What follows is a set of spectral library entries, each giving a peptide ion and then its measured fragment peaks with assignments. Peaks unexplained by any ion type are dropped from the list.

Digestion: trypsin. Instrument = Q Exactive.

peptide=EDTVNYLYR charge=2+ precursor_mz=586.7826
(136.076; 445)[imm Y] (175.118; 492)[y1] (451.264; 157)[y3] (614.323; 163)[y4] (711.344; 158)[y5-17]
(728.371; 1000)[y5] (827.435; 153)[y6]
Certainty: firm, 99%